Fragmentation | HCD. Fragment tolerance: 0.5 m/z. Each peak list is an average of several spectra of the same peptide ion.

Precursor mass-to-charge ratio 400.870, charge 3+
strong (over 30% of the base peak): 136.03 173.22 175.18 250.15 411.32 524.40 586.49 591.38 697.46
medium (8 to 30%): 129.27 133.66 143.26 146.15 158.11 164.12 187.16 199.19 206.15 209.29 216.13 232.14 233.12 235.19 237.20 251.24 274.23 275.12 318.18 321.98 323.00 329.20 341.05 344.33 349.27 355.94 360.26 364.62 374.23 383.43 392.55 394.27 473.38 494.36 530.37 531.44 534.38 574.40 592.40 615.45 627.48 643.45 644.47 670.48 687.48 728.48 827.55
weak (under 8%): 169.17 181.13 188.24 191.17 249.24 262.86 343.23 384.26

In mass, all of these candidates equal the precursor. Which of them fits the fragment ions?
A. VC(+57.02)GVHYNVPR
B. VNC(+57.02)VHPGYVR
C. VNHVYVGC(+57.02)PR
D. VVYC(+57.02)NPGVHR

Answer B: VNC(+57.02)VHPGYVR. b and y ions matched: 1 for A, 9 for B, 3 for C and 4 for D.

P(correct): 0.99
Marked peaks: y1 +R 175.18; y2 +V 274.23; y4 +GY 494.36; y5 +P 591.38; y6 +H 728.48; y7 +V 827.55; b3 +VNC(+57.02) 374.23; b4 +V 473.38; y1-NH3 158.11; y5-NH3 574.40; Imm-Y 136.03; y5 iso1 592.40